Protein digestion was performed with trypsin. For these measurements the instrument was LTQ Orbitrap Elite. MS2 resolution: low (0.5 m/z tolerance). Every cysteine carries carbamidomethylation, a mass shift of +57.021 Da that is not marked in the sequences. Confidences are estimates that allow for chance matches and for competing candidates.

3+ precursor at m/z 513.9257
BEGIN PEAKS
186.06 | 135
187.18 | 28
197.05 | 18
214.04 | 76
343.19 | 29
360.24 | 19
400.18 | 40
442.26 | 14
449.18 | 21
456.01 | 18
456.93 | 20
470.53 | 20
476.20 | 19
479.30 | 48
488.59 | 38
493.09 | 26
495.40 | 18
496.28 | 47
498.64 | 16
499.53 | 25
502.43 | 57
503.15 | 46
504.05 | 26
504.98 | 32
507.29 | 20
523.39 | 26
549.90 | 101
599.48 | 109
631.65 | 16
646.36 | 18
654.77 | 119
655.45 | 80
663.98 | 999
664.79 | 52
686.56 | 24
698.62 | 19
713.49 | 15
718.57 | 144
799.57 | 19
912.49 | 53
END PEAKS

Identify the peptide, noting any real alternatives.
NVEVWPALESHMK
Est. probability: 0.99

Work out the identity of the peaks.
186.06 (a_2), 214.04 (b_2), 343.19 (b_3), 502.43 (y_4), 549.90 (y_9²⁺), 599.48 (y_10²⁺), 654.77 (y_11-H2O²⁺), 663.98 (y_11²⁺), 912.49 (y_8)

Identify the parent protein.
Kinetoplast ribosomal PPR-repeat containing protein 3 (TB927.1.1160, Q4GZA2), residues 495 to 507.

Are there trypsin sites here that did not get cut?
Missed sites: 0.

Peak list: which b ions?
b2 and b3.